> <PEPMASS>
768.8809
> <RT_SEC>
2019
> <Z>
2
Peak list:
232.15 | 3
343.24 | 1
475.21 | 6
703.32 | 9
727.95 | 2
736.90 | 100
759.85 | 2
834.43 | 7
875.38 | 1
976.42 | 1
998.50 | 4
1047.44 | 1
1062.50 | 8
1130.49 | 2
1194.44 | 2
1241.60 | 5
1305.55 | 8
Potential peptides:
#1 (+229.16)-LM(+15.99)ATGDLDQDGR (99%)
Formula: C59[13C]4H106N17[15N]O24S; Precursor mass error: +1.3 ppm; Cleavages seen: 7 of 11; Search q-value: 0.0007; From protein: Plastin-2 (LCP1, P13796); Species: Homo sapiens; Neutral mass: 1535.747 Da; Termini: one end was not made by the enzyme
Matched peaks:
ion	m/z
y2	232.15
b1	343.24
y4	475.21
y6	703.32
precursor-H2O++	759.85
b6	834.43
y8	875.38
y9	976.42
y10	1047.44
b8	1062.50
y11	1194.44
b10	1305.55

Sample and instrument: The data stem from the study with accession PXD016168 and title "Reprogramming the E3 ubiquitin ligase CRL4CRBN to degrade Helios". The sample was sourced from Homo sapiens. Recorded for this sample: run type: fraction series; strain: Jurkat; material: cells; health: T-cell acute lymphoblastic leukemia cell line; time: 4 hours; tmt channels: vehicle (DMSO) x3, ALV1 1 µM, ALV2 1 µM; fraction: 5. Cleaved with trypsin. Data were collected with CID fragmentation on Orbitrap Fusion Lumos. Low-resolution MS/MS; allow 0.5 m/z on fragment masses.